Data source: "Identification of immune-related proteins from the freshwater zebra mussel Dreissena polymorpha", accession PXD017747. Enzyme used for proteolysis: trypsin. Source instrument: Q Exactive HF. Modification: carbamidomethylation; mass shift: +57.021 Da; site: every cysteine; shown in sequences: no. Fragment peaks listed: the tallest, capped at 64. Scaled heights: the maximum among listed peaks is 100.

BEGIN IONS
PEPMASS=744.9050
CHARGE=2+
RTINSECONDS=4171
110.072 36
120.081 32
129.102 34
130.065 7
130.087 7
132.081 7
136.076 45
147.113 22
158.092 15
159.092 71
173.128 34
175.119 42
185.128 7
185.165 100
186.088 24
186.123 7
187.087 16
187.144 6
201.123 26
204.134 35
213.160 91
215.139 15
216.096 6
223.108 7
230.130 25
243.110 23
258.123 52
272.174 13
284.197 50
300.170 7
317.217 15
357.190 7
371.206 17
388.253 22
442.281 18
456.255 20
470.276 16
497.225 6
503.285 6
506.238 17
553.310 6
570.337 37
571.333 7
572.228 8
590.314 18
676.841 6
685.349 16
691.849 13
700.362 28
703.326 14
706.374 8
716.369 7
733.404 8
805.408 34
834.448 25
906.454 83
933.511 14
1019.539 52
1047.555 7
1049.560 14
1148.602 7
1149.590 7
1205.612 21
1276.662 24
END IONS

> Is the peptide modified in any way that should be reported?
Modifications to report: none.

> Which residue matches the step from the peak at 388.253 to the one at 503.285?
Measured gap 115.032 versus residue mass 115.027: a match to aspartate (D).

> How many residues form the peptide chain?
The peptide is 14 residues long.

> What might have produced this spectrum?
IVAWLTSQSDAIGK
Posterior probability: 0.99

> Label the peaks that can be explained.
{"147.113": "y1+", "204.134": "y2+", "317.217": "y3+", "388.253": "y4+", "503.285": "y5+", "590.314": "y6+", "805.408": "y8+", "906.454": "y9+", "1019.539": "y10+", "1205.612": "y11+", "1276.662": "y12+", "213.160": "b2+", "284.197": "b3+", "470.276": "b4+", "129.102": "y1-H2O+", "130.087": "y1-NH3+", "186.123": "y2-H2O+", "700.362": "y7-H2O+", "185.165": "a2+", "442.281": "a4+", "185.128": "AI internal", "187.144": "LT-CO internal", "215.139": "LT internal", "216.096": "SQ internal", "230.130": "AW-CO internal", "258.123": "AW internal", "272.174": "WL-CO internal", "300.170": "WL internal", "357.190": "VAW internal", "371.206": "AWL internal", "159.092": "immonium W"}

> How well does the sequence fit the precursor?
Against the calculated m/z of 744.9065, the error is -2.0 ppm.

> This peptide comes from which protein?
NTR domain-containing protein (DPMN_187031, A0A9D4DN93), residues 1068 to 1081; it is shared, with other genes numbering 1.